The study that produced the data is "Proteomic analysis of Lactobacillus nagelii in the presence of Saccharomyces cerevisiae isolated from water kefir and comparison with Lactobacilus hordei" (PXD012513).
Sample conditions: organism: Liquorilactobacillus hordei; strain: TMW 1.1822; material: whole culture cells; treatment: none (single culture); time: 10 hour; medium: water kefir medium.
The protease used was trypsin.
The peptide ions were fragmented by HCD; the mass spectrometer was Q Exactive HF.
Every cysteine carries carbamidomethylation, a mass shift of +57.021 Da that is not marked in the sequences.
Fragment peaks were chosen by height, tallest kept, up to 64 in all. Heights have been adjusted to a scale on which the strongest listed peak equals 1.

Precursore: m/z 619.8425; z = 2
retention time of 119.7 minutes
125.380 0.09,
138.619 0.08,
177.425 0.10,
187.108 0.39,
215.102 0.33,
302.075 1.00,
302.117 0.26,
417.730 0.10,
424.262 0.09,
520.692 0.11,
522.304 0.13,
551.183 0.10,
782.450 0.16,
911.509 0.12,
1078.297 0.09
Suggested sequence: DVLEFLYLAR (fairly high, 90%)
Modifications: none
Molecular formula: C59H91N13O16
Monoisotopic mass: 1237.6707 Da
Precursor error: -0.2 ppm
Intensity explained: 36%
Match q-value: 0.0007
Organism: Liquorilactobacillus hordei
Measured neutral mass: 1237.670 Da
Annotated peaks: 187.11 is a2; 215.10 is b2; 522.30 is y4; 782.45 is y6; 911.51 is y7